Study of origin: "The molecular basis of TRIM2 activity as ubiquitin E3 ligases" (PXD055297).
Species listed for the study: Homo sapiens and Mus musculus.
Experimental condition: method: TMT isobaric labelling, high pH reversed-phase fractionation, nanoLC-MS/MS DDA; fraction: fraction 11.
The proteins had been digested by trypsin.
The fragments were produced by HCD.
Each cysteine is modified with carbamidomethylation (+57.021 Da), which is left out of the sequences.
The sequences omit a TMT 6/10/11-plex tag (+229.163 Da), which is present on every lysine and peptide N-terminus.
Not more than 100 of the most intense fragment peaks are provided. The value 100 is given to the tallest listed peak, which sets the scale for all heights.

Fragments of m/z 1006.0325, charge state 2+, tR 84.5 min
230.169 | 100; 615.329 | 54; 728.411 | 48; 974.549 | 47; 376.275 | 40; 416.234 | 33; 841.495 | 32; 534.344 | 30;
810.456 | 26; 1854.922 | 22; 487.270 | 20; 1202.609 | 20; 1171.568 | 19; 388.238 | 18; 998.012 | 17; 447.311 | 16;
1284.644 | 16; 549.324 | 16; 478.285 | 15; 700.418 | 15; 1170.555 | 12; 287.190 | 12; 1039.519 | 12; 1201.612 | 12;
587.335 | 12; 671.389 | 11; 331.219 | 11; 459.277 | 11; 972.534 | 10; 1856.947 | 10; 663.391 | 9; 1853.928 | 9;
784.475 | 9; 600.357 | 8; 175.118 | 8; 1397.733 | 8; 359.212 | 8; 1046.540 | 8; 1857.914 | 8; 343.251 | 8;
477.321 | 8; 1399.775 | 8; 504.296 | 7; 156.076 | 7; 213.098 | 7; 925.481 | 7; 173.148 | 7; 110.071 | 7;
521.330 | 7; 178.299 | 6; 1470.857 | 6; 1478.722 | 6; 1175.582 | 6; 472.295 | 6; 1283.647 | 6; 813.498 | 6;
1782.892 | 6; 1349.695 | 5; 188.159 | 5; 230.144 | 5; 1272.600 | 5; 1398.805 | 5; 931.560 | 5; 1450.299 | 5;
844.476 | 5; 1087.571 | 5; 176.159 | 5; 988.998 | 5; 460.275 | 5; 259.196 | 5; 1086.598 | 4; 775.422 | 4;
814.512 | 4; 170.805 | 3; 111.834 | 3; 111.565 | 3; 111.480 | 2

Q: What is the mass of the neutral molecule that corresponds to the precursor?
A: From (m/z − 1.00728) × 2 we get 2010.050 Da.

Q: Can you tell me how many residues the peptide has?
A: Number of residues: 14.

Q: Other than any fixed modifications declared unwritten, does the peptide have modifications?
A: None to report.

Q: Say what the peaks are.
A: 376.28 y1 | 447.31 y2 | 534.34 y3 | 663.39 y4 | 810.46 y5 | 925.48 y6 | 1039.52 y7 | 1170.56 y8 | 1283.65 y9 | 287.19 b1 | 416.23 b2 | 487.27 b3 | 615.33 b4 | 728.41 b5 | 841.50 b6 | 972.53 b7 | 1201.61 b9 | 259.20 a1 | 388.24 a2 | 459.28 a3 | 587.34 a4 | 700.42 a5 | 813.50 a6 | 230.17 cleaved tag

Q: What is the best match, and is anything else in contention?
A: GEAQLLMNDFESAK
Est. probability: 0.99
Alternative assignments: none found

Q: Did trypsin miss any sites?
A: None were missed.

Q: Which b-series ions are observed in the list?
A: b1, b2, b3, b4, b5, b6, b7 and b9.